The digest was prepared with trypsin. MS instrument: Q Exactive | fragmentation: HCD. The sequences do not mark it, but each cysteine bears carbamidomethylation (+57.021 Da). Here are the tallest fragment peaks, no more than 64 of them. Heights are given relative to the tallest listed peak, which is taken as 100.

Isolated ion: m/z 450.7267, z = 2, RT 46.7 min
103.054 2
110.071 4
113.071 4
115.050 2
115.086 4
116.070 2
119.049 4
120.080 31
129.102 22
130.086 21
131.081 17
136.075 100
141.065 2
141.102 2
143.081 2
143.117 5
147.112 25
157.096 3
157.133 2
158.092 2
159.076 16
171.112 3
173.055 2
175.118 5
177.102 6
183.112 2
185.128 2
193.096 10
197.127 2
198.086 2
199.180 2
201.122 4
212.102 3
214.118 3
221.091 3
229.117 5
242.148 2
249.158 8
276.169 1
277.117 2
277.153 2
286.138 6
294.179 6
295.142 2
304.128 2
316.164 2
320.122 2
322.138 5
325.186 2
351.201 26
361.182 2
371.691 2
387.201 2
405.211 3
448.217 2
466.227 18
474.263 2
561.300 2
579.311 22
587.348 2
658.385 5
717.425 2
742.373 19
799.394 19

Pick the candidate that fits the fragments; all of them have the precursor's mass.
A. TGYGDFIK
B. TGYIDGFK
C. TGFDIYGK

TGYIDGFK (B). Count of matched b and y ions: 7 for A, 10 for B and 5 for C.

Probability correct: 99%
Marked peaks: imm F at 120.080, y1-H2O at 129.102, y1-NH3 at 130.086, a2 at 131.081, imm Y at 136.075, b2-H2O at 141.065, y1 at 147.112, b2 at 159.076, int(DG) at 173.055, int(GY-CO) at 193.096, int(ID-CO) at 201.122, int(GY) at 221.091, int(ID) at 229.117, y2-H2O at 276.169, y2-NH3 at 277.153, int(IDG) at 286.138, y2 at 294.179, b3-H2O at 304.128, int(DGF) at 320.122, b3 at 322.138, y3 at 351.201, y6^2 at 371.691, y4-H2O at 448.217, y4 at 466.227, y5-H2O at 561.300, y5 at 579.311, y6 at 742.373, y7 at 799.394